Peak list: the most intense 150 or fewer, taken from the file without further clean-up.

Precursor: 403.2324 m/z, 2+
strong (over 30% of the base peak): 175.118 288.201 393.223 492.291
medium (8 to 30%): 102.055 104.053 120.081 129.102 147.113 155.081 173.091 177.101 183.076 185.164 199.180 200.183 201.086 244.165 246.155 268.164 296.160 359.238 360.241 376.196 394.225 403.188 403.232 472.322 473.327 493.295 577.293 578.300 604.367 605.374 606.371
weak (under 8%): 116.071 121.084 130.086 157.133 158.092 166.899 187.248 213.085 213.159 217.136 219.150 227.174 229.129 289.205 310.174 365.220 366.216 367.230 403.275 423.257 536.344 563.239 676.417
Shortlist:
1. EAIVFAR (99%)
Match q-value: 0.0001 | Measured neutral mass: 804.450 Da | Residues whose order the peaks leave open: none
Ion assignments:
175.118	y1
246.155	y2
393.223	y3
492.291	y4
605.374	y5
676.417	y6
201.086	b2
158.092	y1-17
229.129	y2-17
376.196	y3-17
183.076	b2-18
296.160	b3-18
102.055	a1
173.091	a2
403.232	parent^2
185.164	int. IV-28
213.159	int. IV
120.081	F immonium
121.084	F immonium isotope
394.225	y3 isotope
493.295	y4 isotope

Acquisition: In terms of species, the sample is from Vibrio cholerae O1 biovar El Tor str. N16961. Co-immunoprecipitation proteomics to identify proteins binding the small protein VcdP in Vibrio cholerae. Wild-type cells carrying an empty vector control or a SPA-tagged VcdP over-expression plasmid were pulled down with anti-FLAG antibody, in three replicates each. Sample details: material: cell lysate immunoprecipitate; genotype: wild type with empty vector control; treatment: anti-FLAG pull-down; medium: LB; time: mid-log phase. Digestion enzyme: trypsin. Spectra from Q Exactive Plus, fragmentation method HCD.